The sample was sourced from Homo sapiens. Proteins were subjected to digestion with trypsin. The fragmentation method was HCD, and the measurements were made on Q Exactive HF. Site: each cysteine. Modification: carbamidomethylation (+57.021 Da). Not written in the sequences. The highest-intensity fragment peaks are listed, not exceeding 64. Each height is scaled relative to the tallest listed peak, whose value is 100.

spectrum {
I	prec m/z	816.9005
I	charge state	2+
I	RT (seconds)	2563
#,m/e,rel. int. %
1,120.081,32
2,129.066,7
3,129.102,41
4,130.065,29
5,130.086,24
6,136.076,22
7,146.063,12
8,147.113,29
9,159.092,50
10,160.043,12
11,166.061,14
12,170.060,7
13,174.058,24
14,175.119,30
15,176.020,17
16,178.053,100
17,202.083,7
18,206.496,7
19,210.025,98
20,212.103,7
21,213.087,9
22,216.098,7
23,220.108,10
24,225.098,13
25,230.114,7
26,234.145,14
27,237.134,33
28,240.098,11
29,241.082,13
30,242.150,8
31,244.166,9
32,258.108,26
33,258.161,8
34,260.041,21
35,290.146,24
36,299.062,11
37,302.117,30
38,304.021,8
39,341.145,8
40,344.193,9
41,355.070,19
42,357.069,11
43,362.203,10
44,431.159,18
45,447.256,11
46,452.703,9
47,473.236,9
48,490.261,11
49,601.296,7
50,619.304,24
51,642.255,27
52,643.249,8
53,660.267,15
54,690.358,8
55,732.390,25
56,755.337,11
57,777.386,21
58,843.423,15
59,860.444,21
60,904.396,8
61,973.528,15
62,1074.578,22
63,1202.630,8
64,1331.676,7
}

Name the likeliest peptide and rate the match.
{"[Acetyl]-MQEQTLQLEQQSK": "near certain, 99%"}

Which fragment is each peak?
* 129.102 = y1-H2O
* 130.086 = y1-NH3
* 146.063 = a1
* 147.113 = y1
* 174.058 = b1
* 234.145 = y2
* 302.117 = b2
* 344.193 = y3-H2O
* 362.203 = y3
* 431.159 = b3
* 473.236 = y4-NH3
* 490.261 = y4
* 601.296 = y5-H2O
* 619.304 = y5
* 642.255 = b5-H2O
* 660.267 = b5
* 732.390 = y6
* 755.337 = b6-H2O
* 843.423 = y7-NH3
* 860.444 = y7
* 973.528 = y8
* 1074.578 = y9
* 1202.630 = y10
* 1331.676 = y11

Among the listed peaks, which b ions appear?
b1, b2, b3 and b5.